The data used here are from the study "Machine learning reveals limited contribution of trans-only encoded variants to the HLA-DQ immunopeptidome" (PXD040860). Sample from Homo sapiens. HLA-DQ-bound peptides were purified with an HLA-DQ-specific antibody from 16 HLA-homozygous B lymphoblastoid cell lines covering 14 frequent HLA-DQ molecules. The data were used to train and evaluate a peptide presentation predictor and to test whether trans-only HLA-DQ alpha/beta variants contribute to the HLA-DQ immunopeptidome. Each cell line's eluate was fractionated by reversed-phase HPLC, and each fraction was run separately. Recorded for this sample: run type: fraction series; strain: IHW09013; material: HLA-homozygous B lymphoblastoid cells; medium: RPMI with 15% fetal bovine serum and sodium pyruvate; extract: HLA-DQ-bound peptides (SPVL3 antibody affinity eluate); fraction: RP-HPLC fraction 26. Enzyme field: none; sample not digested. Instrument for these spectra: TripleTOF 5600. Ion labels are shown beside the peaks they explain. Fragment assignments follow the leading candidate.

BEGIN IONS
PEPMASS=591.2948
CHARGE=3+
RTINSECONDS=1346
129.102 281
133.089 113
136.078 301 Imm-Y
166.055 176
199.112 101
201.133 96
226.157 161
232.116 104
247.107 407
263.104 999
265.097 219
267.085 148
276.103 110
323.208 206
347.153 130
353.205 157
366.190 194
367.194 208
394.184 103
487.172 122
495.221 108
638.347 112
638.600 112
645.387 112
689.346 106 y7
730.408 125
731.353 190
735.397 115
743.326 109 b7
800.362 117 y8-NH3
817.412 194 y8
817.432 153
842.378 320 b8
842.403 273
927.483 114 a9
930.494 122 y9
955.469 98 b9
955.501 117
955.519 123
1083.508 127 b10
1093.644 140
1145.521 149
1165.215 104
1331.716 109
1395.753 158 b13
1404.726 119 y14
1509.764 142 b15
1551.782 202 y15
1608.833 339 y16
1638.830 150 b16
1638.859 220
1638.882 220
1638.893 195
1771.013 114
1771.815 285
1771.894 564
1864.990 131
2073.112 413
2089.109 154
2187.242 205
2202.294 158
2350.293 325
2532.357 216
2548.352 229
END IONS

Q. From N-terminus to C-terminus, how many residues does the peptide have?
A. It contains 17 residues.

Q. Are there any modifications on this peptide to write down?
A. No modifications to list.

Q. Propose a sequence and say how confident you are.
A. YGFCKGSVIQKALGGED (confident)

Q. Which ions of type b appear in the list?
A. b7, b8, b9, b10, b13, b15 and b16.

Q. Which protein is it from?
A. Alpha-2-HS-glycoprotein (AHSG, P12763, Bos taurus), residues 227 to 243.

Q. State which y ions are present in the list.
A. y7, y8, y9, y14, y15 and y16.

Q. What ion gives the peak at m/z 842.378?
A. m/z 842.378 is identified as b8, representing the first 8 residues (YGFCKGSV), charge 1+.